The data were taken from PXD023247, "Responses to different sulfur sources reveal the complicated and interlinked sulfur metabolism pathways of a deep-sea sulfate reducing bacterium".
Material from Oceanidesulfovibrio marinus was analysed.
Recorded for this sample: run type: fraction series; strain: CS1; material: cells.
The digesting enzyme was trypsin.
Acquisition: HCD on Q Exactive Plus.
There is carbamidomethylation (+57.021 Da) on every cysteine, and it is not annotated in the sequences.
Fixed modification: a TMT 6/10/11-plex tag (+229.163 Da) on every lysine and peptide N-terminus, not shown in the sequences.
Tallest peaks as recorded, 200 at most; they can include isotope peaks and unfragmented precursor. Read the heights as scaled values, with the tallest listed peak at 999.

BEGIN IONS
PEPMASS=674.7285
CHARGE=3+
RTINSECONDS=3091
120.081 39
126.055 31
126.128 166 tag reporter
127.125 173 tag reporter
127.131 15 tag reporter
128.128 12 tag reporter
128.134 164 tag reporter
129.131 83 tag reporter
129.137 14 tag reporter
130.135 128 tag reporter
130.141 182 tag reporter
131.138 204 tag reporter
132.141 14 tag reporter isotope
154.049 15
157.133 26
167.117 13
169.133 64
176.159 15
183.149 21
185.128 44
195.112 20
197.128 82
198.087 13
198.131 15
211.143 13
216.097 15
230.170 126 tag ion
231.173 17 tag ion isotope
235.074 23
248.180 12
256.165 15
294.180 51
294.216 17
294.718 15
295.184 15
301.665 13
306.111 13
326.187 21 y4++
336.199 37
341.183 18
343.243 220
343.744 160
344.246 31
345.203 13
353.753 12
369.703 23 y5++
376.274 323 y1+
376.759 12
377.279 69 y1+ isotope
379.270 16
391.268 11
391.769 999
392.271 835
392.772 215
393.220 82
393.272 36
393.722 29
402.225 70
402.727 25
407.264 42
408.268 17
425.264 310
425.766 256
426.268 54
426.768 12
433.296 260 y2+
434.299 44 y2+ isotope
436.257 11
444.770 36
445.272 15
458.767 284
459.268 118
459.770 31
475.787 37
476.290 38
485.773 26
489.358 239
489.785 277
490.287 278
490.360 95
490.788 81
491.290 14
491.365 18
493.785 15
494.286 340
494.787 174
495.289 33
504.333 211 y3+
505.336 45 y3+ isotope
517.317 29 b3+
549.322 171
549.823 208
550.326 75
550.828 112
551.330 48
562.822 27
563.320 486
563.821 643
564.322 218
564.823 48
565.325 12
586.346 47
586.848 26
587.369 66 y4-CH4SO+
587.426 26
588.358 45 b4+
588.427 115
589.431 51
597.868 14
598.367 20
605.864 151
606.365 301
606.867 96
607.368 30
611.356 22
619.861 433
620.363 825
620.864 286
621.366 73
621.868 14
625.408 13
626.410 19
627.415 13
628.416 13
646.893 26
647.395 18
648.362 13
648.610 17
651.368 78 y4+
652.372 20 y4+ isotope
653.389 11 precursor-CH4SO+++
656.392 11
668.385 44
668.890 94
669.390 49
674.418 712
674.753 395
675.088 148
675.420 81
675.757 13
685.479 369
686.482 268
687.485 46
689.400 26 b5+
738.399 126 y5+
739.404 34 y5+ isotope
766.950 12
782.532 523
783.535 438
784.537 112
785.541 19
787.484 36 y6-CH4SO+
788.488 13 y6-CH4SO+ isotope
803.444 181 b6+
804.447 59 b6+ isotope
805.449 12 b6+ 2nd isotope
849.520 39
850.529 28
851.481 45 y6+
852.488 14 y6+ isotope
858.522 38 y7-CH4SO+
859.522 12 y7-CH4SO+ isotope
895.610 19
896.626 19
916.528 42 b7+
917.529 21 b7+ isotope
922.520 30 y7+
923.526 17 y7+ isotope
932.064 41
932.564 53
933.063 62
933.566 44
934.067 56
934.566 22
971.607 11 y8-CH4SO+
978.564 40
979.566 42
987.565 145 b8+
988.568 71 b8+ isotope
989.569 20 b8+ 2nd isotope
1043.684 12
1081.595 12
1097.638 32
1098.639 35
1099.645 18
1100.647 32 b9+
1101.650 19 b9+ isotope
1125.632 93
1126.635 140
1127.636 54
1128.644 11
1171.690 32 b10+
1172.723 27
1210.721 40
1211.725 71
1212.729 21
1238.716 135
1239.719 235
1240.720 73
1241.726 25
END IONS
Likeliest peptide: STVATNIAIALSM[Oxidation]AGK (0.90)
Modified residues: oxidation on M13 | Chemical formula: C82[13C]8H158N20[15N]2O27S | Theoretical neutral mass: 2021.1597 Da | Precursor mass error: +2.0 ppm | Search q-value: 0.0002
Likely also present: KFDEFLPPVIK (3+, m/z 674.09): 489.358 is y2+; 588.427 is y3+; 685.479 is y4+; 782.532 is y5+; 849.520 is b3+; 895.610 is y6+; 978.564 is b4+; 1125.632 is b5+; 1238.716 is b6+